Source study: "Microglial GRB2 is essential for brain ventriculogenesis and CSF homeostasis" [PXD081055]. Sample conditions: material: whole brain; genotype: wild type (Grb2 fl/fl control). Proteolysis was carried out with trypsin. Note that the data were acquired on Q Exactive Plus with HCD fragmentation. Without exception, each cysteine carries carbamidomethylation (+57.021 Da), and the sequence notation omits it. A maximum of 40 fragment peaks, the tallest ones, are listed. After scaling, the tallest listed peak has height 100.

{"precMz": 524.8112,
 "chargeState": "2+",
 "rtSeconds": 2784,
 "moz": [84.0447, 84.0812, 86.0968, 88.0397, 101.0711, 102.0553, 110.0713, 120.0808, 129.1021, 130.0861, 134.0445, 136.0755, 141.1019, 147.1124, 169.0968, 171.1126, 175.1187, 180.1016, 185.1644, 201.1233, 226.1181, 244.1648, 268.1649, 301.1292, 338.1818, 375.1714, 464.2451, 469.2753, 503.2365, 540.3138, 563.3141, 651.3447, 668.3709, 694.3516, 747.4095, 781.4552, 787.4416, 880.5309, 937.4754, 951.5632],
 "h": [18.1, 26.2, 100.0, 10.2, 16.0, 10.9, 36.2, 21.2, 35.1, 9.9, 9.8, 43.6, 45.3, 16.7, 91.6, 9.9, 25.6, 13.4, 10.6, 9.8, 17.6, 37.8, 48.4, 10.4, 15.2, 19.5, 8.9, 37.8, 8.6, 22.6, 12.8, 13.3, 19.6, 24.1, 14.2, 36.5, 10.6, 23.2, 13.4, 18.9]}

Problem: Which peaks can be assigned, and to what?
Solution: y1 = 147.1124, y2 = 244.1648, y4 = 469.2753, y5 = 540.3138, y6 = 668.3709, y7 = 781.4552, y8 = 880.5309, y9 = 951.5632, b2 = 169.0968, b3 = 268.1649, y1-H2O = 129.1021, y1-NH3 = 130.0861, y6-NH3 = 651.3447, b6-NH3 = 563.3141, b8-H2O = 787.4416, a2 = 141.1019, internal AV = 171.1126, internal PQ = 226.1181, Imm-Q-NH3 = 84.0447, Imm-K-NH3 = 84.0812, Imm-L/I = 86.0968, Imm-Q = 101.0711

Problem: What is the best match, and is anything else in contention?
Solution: PAVLQAPQPK
Est. probability: 0.99